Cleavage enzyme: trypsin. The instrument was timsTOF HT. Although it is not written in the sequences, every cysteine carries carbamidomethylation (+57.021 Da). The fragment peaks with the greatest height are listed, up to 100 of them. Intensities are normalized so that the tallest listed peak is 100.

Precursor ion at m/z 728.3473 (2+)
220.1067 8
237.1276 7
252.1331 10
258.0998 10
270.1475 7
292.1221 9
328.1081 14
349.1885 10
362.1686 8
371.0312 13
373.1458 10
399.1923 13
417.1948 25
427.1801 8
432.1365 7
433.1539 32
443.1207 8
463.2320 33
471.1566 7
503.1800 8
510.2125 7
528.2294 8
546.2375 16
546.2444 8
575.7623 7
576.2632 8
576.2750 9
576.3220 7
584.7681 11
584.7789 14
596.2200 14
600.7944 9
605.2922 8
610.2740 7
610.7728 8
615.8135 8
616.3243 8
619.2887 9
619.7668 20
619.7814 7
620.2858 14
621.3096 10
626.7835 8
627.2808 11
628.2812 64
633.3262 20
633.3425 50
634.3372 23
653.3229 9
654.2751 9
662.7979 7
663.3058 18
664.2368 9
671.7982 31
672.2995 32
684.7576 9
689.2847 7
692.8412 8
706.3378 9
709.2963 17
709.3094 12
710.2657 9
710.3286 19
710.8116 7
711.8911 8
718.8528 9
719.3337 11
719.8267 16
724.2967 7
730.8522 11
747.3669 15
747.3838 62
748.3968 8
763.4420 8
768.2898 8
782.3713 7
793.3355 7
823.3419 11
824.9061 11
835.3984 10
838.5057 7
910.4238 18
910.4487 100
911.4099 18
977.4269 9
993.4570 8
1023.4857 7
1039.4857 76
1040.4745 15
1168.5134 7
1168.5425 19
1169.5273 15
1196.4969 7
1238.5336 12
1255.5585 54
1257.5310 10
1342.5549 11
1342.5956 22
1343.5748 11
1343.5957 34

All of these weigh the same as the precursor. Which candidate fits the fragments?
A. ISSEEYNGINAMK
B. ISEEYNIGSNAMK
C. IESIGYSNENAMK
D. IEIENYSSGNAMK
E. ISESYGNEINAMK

A = ISSEEYNGINAMK. b and y ion matches: 18 for A, 7 for B, 6 for C, 5 for D and 10 for E.

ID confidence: 99%
Fragment assignments: 270.1475 is b_3-H2O+ | 349.1885 is y_3+ | 399.1923 is b_4-H2O+ | 417.1948 is b_4+ | 433.1539 is internal SSEE | 463.2320 is y_4+ | 528.2294 is b_5-H2O+ | 546.2375 is b_5+ | 575.7623 is y_10-H2O++ | 576.2632 is y_10-NH3++ | 576.3220 is y_5+ | 584.7681 is y_10++ | 616.3243 is y_6-NH3+ | 619.2887 is y_11-H2O++ | 619.7668 is y_11-NH3++ | 628.2812 is y_11++ | 633.3425 is y_6+ | 662.7979 is y_12-H2O++ | 671.7982 is y_12++ | 672.2995 is y_12++ iso1 | 709.3094 is b_6+ | 719.3337 is precursor-H2O++ | 719.8267 is precursor-NH3++ | 747.3838 is y_7+ | 823.3419 is b_7+ | 910.4487 is y_8+ | 993.4570 is b_9+ | 1039.4857 is y_9+ | 1168.5425 is y_10+ | 1238.5336 is y_11-NH3+ | 1255.5585 is y_11+ | 1342.5956 is y_12+ | 1343.5957 is y_12+ iso1